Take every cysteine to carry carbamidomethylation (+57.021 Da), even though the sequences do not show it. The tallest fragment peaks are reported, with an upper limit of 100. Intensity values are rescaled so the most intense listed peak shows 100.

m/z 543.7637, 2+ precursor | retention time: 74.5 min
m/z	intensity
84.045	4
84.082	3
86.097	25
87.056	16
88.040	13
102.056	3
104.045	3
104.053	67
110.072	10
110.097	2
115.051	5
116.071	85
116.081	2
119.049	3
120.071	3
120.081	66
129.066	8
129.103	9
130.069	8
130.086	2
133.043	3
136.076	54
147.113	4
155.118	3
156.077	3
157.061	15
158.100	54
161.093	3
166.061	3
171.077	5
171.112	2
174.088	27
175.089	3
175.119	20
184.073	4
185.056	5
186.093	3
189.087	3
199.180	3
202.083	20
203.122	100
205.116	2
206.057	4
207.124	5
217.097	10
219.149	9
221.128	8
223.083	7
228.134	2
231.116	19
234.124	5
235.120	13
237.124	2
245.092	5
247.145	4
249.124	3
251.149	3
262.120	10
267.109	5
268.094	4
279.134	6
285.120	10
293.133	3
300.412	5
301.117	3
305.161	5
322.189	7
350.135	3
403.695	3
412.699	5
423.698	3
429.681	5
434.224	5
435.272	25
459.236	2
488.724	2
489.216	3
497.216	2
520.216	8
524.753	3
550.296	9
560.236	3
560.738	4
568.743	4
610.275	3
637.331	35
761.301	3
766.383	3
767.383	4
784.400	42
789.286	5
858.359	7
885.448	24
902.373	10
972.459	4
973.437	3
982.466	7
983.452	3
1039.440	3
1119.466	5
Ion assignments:
120.081 → Imm-F
784.400 → y6
637.331 → y5
174.088 → a2
86.097 → Imm-L/I
435.272 → y3
885.448 → y7
202.083 → b2
175.119 → y1
87.056 → a1
88.040 → Imm-D
285.120 → b3-H2O
550.296 → y4
322.189 → y2
305.161 → y2-NH3
185.056 → b2-NH3
434.224 → y7-H2O++
184.073 → b2-H2O
766.383 → y6-H2O
175.089 → a2 isotope
350.135 → internal-FSD
Likeliest peptide: NSTFSDIFR, probability 0.99
Modifications: none; Elemental formula: C48H71N13O16; Backbone bonds with an ion: 7 of 8; Neutral mass: 1085.513 Da

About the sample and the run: Experimental condition: organism: Leucoraja erinacea (little skate); material: ampullae of Lorenzini hydrogel; extract: tryptic digest, MCX solid phase extraction. The digestion used trypsin. Peptide fragmentation: HCD.